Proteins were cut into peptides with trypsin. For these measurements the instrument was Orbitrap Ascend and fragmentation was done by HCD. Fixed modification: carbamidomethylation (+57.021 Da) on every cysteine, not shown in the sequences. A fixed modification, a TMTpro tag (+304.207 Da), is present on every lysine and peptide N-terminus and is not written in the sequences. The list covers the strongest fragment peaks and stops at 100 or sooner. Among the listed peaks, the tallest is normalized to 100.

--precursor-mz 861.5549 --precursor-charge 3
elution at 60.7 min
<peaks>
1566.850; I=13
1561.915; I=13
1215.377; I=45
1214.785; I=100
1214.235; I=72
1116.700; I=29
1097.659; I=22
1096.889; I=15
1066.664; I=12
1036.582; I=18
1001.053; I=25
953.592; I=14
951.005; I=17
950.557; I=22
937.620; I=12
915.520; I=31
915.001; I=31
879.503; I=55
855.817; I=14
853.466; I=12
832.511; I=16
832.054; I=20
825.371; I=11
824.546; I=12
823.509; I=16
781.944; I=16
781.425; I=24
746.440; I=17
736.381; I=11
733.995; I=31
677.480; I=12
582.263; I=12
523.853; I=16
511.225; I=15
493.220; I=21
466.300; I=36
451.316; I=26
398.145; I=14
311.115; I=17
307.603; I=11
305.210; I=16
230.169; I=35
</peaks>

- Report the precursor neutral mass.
  It comes to 2581.643 Da, via (m/z − 1.00728) × 3.

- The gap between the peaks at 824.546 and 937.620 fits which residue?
  A residue mass of 113.084, that of leucine or isoleucine (L/I), matches the observed gap of 113.074.

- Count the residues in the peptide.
  12 amino acid residues.

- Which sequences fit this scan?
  {"SKLPKPVQDLIK": "99%"}

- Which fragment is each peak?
  305.21: cleaved tag
451.32: y1
677.48: y3
734.00: b5++
823.51: y9++
824.55: b2
832.05: b7++
937.62: b3
953.59: b9++
1066.66: b11++
1116.70: y7

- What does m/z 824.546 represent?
  The signal at m/z 824.546 is annotated b2: the first 2 residues (SK), charge 1+.

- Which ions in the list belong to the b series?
  b2, b3, b5, b7, b9 and b11.

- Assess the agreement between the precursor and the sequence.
  We calculate m/z 861.5632, so the error is -9.6 ppm.

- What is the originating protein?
  Poly [ADP-ribose] polymerase 1 (PARP1, P09874, Homo sapiens), residues 663 to 674.